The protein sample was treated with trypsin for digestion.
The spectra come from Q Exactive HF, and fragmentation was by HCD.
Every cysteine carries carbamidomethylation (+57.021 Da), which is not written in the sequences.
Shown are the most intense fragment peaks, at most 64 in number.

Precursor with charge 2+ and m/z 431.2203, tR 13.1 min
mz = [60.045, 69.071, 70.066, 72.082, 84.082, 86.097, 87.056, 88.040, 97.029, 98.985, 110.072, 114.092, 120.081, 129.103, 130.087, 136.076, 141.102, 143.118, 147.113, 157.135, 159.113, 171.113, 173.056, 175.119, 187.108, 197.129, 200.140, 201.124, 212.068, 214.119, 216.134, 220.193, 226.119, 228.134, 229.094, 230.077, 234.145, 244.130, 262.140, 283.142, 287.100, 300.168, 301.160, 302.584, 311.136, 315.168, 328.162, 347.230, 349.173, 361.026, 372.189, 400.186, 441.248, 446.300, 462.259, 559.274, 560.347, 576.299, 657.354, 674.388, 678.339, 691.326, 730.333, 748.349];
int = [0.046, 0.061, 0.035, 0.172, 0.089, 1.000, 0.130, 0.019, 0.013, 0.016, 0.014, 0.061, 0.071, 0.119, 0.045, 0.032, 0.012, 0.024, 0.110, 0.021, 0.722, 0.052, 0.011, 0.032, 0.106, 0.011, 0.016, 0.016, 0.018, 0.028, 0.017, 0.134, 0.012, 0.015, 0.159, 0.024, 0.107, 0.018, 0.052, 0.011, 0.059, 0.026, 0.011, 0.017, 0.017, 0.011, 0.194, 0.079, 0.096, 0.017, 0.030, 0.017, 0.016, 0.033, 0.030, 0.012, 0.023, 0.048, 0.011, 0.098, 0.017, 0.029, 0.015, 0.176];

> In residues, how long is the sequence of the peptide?
8 amino acid residues.

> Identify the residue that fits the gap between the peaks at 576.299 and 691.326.
The gap comes to 115.027. The residue that fits is aspartate (D), residue mass 115.027.

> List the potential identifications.
LGDNLDKS (prob. 99%)

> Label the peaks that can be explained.
m/z 86.097: imm L/I
m/z 748.349: y7
m/z 87.056: imm N
m/z 234.145: y2
m/z 349.173: y3
m/z 84.082: imm K-NH3
m/z 287.100: internal-GDN
m/z 171.113: b2
m/z 576.299: y5
m/z 60.045: imm S
m/z 462.259: y4
m/z 372.189: a4
m/z 691.326: y6
m/z 143.118: a2
m/z 88.040: y1-H2O
m/z 400.186: b4
m/z 216.134: y2-H2O
m/z 730.333: y7-H2O
m/z 559.274: y5-NH3

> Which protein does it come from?
T-complex protein 1 subunit eta (MAL3P3.6, O77323), residues 188 to 195.

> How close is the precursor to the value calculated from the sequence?
The m/z should be 431.2193 in theory, so the error is +2.4 ppm.

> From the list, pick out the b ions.
b2 and b4.